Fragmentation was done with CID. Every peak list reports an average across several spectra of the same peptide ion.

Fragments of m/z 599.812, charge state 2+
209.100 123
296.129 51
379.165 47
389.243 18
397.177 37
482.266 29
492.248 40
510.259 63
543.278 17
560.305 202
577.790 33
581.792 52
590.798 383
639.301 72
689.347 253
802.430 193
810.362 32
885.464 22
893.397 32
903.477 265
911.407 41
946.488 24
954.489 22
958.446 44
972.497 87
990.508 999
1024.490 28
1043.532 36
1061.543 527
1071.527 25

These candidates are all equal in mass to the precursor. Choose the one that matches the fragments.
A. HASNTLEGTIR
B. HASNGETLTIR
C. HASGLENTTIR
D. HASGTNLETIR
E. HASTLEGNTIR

Result: E, HASTLEGNTIR.

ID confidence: near certain
What each peak is:
389.243,y3+
560.305,y5+
689.347,y6+
802.430,y7+
903.477,y8+
990.508,y9+
1061.543,y10+
209.100,b2+
296.129,b3+
397.177,b4+
510.259,b5+
639.301,b6+
810.362,b8+
911.407,b9+
1024.490,b10+
543.278,y5-NH3+
885.464,y8-H2O+
972.497,y9-H2O+
1043.532,y10-H2O+
379.165,b4-H2O+
492.248,b5-H2O+
893.397,b9-H2O+
482.266,a5+
590.798,precursor-H2O++